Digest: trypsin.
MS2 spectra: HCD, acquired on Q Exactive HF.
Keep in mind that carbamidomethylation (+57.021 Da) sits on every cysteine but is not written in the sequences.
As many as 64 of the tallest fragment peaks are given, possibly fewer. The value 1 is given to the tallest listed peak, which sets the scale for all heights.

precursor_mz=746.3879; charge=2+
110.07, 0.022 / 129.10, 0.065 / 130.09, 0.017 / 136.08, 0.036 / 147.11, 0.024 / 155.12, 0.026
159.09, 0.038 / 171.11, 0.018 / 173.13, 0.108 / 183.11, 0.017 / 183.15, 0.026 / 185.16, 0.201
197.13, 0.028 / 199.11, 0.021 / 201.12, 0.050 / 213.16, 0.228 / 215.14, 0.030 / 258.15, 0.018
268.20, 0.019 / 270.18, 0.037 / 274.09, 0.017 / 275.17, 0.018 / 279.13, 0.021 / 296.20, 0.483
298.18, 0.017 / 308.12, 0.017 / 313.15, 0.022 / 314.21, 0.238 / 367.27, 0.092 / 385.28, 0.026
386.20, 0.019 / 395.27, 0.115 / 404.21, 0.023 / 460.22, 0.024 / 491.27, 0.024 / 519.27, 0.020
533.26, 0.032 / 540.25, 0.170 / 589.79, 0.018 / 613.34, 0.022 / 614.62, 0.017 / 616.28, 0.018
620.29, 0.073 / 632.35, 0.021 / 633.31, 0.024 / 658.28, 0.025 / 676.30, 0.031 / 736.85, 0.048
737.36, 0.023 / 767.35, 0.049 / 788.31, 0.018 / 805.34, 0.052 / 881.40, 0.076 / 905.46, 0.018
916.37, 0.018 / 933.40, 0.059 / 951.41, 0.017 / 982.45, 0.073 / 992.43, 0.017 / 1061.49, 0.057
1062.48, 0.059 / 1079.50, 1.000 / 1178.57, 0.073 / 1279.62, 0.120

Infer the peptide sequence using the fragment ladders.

Taking the precursor at m/z 746.3879 with its charge of 2+, we get a neutral mass of 1490.761 Da.

y ions in order from the C-terminus, measured from water plus a proton (19.018):
y1 147.11: +128.09 = K
y2 275.17: +128.06 = Q
y3 404.21: +129.04 = E
y4 533.26: +129.05 = E
y5 620.29: +87.03 = S
y6 767.35: +147.06 = F
y7 881.40: +114.05 = N
y8 982.45: +101.05 = T
y9 1079.50: +97.05 = P
y10 1178.57: +99.07 = V
y11 1279.62: +101.05 = T
Delta mass, final y ion to intact peptide (MH+): 212.15 = a gap, perhaps L/I + V

b series, N-terminal residue first, counted from a proton (1.007):
b2 213.16: +212.15 = a gap, perhaps L/I + V
b3 314.21: +101.05 = T

Together the steps give [212.15 Da]TVPTNFSEEQK, with each open stretch written as its mass.

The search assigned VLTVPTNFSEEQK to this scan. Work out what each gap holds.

212.15: VL, 212.152 by calculation
Its calculated mass is 1490.762 Da, and the precursor gives 1490.761.

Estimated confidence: 99%
Annotation: {"y1": 147.11, "y2": 275.17, "y3": 404.21, "y4": 533.26, "y5": 620.29, "y6": 767.35, "y7": 881.40, "y8": 982.45, "y9": 1079.50, "y9++": 540.25, "y10": 1178.57, "y10++": 589.79, "y11": 1279.62, "b2": 213.16, "b3": 314.21, "y1-H2O": 129.10, "y1-NH3": 130.09, "y2-NH3": 258.15, "y3-H2O": 386.20, "y9-H2O": 1061.49, "y9-NH3": 1062.48, "b3-H2O": 296.20, "b4-H2O": 395.27, "a2": 185.16, "internal PT-CO": 171.11, "internal TV-CO": 173.13, "internal TV-H2O": 183.11, "internal VP": 197.13, "internal PT": 199.11, "internal TV": 201.12, "internal LT": 215.14, "internal TVP": 298.18, "internal PTN": 313.15, "internal PTNF": 460.22, "internal PTNFSE": 676.30}